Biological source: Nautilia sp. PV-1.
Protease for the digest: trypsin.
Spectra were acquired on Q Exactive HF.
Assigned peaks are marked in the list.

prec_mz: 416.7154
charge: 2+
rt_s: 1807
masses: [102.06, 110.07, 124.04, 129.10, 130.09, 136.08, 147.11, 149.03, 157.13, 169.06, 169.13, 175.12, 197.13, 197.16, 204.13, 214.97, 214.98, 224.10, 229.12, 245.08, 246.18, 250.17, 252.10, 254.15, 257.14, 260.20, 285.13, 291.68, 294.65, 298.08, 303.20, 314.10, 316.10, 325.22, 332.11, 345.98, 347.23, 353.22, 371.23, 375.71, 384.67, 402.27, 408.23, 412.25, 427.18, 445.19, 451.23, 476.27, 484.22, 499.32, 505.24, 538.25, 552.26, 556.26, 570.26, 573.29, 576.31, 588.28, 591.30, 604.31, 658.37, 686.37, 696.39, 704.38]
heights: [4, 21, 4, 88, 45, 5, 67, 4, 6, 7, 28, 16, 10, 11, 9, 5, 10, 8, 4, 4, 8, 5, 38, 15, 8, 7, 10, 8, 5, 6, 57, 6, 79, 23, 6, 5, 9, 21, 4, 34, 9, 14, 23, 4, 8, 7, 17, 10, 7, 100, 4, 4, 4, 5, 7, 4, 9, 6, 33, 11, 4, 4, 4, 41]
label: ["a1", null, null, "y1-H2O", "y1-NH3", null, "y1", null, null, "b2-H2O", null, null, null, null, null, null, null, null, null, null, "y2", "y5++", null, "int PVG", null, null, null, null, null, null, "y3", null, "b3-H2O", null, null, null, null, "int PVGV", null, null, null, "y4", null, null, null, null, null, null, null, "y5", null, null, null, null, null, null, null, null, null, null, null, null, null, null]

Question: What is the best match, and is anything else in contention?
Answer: EGM(ox)PVGVK
Match probability: 99%

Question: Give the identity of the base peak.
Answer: m/z 499.32 is identified as y5, representing the last 5 residues (PVGVK), charge 1+.

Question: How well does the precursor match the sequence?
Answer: Against the calculated m/z of 416.7153, the error is +0.2 ppm.

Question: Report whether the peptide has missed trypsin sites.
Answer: It has none.